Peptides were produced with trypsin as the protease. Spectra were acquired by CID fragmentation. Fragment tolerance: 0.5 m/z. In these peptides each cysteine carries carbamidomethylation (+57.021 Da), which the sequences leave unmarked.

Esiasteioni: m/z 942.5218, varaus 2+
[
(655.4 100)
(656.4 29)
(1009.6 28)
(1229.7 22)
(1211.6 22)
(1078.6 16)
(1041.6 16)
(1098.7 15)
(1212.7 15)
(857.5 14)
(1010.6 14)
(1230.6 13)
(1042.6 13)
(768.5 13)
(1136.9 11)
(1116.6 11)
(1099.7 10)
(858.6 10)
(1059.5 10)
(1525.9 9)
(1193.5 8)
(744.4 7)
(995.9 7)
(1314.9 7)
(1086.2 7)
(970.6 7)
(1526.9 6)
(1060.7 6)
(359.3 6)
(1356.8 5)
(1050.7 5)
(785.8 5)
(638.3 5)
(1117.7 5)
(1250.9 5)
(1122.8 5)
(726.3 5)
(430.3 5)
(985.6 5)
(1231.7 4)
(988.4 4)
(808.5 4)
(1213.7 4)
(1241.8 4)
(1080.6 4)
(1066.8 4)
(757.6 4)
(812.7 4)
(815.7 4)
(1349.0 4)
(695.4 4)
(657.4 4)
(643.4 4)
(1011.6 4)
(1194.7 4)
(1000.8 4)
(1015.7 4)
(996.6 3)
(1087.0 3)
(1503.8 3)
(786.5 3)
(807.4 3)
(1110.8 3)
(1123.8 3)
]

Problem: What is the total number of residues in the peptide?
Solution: The peptide has 18 residues.

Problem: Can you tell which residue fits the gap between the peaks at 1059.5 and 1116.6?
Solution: The gap comes to 57.1. The residue that fits is glycine (G), residue mass 57.0.

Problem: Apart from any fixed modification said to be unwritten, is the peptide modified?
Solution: Yes. Present: oxidation on M6.

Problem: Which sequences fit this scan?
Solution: LTLSEM(ox)AILAGLPQAPSR - confident

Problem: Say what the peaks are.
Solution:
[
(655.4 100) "y6"
(656.4 29) "y6 isotope"
(1009.6 28) "y10"
(1229.7 22) "b12"
(1211.6 22) "b12-18"
(1078.6 16) "n/a"
(1041.6 16) "b10-18"
(1098.7 15) "b11-18"
(1212.7 15) "b12-18 isotope"
(857.5 14) "b8-18"
(1010.6 14) "y10 isotope"
(1230.6 13) "b12 isotope"
(1042.6 13) "b10-18 isotope"
(768.5 13) "y7"
(1136.9 11) "n/a"
(1116.6 11) "b11"
(1099.7 10) "b11-18 isotope"
(858.6 10) "b8-18 isotope"
(1059.5 10) "b10"
(1525.9 9) "b15"
(1193.5 8) "y12"
(744.4 7) "b7-18"
(995.9 7) "n/a"
(1314.9 7) "n/a"
(1086.2 7) "n/a"
(970.6 7) "b9-18"
(1526.9 6) "b15 isotope"
(1060.7 6) "b10 isotope"
(359.3 6) "y3"
(1356.8 5) "n/a"
(1050.7 5) "n/a"
(785.8 5) "n/a"
(638.3 5) "y6-17"
(1117.7 5) "b11 isotope"
(1250.9 5) "n/a"
(1122.8 5) "y11"
(726.3 5) "n/a"
(430.3 5) "y4"
(985.6 5) "n/a"
(1231.7 4) "n/a"
(988.4 4) "b9"
(808.5 4) "y8-17"
(1213.7 4) "n/a"
(1241.8 4) "n/a"
(1080.6 4) "n/a"
(1066.8 4) "n/a"
(757.6 4) "n/a"
(812.7 4) "n/a"
(815.7 4) "n/a"
(1349.0 4) "n/a"
(695.4 4) "n/a"
(657.4 4) "n/a"
(643.4 4) "n/a"
(1011.6 4) "n/a"
(1194.7 4) "y12 isotope"
(1000.8 4) "n/a"
(1015.7 4) "n/a"
(996.6 3) "n/a"
(1087.0 3) "n/a"
(1503.8 3) "n/a"
(786.5 3) "n/a"
(807.4 3) "y8-18"
(1110.8 3) "n/a"
(1123.8 3) "y11 isotope"
]

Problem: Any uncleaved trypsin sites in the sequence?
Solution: No.

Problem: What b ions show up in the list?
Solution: b9, b10, b11, b12 and b15.

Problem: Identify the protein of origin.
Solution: Penicillin-binding protein 1A (B9G79_17495, A0A1Z3NCN7, Bdellovibrio bacteriovorus), residues 189 to 206.